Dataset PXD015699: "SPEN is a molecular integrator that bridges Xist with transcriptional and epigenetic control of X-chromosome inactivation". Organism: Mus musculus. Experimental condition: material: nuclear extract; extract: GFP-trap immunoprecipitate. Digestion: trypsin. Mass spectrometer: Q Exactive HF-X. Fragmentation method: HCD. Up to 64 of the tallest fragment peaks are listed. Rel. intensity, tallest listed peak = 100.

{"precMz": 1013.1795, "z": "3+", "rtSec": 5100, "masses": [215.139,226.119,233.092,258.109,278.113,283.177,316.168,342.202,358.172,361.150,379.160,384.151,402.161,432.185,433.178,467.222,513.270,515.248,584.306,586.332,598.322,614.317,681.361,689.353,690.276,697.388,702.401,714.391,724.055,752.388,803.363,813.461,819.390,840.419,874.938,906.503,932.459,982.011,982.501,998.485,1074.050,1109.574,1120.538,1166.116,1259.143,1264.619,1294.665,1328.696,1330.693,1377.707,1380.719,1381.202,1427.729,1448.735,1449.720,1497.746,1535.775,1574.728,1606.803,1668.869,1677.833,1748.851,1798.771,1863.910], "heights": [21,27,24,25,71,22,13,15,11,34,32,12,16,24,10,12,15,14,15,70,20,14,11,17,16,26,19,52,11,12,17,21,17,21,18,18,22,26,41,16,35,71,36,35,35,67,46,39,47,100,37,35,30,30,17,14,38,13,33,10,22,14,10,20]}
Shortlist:
- YNTAADALAALVDAAASAPQMDVSKTKESK - 0.99
PTMs: none
Monoisotopic mass: 3036.5074 Da
Precursor error: +3.1 ppm
Share of listed intensity explained: 49%
Backbone bonds with an ion: 14 of 29
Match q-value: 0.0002
Residues whose order the peaks leave open: Y1-N2, D6-A7, A10-V12, P19-K30
What each peak is: internal-PQ (226.12) | internal-AAD (258.11) | b2+ (278.11) | internal-NTAA (358.17) | b3-H2O+ (361.15) | b3+ (379.16) | b4-H2O+ (432.19) | b4-NH3+ (433.18) | y12++ (689.35) | b7-NH3+ (690.28) | y6-H2O+ (702.40) | b8-NH3+ (803.36) | y17++ (874.94) | y18++ (932.46) | y21++ (1074.05) | y22++ (1109.57) | y23++ (1166.12) | y25++ (1259.14) | y26++ (1294.67) | y12+ (1377.71) | y28++ (1380.72) | y13+ (1448.74) | y14+ (1535.78) | y15+ (1606.80) | y16+ (1677.83) | y18+ (1863.91)